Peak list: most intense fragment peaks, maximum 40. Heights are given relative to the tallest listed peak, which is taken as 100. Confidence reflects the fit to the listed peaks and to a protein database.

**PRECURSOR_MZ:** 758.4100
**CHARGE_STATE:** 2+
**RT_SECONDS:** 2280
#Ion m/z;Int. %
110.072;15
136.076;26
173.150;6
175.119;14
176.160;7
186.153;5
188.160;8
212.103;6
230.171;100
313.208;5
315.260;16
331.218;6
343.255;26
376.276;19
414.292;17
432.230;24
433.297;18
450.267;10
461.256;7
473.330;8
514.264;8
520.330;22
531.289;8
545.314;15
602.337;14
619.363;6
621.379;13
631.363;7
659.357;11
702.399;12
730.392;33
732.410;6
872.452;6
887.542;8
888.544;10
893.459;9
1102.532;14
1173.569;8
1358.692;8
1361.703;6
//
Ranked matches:
#1 (+229.16)-LAPNSC(+57.02)LPATSR (confidence 90%)
PTMs: a TMT 6/10/11-plex tag on the N-terminus and carbamidomethylation on C6
Precursor error: -1.6 ppm
Explained intensity: 38%
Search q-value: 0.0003
Species: Mus musculus
Measured neutral mass: 1514.805 Da
Residues whose order the peaks leave open: P3-C6, P8-S11
Peak assignments:
- y1+, 175.119
- y5+, 531.289
- y10+, 1102.532
- y11+, 1173.569
- b1+, 343.255
- b2+, 414.292
- b6+, 872.452
- y5-NH3+, 514.264
- a1+, 315.260
- intact tag, 230.171

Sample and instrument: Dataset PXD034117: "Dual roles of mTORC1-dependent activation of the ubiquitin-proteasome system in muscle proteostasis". The origin of the sample is Mus musculus. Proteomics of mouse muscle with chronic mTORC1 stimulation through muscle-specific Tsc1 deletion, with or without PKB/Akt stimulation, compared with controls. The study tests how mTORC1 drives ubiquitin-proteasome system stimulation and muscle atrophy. Sample conditions: material: skeletal muscle. The peptides come from proteins digested with trypsin. Data were collected on Q Exactive HF.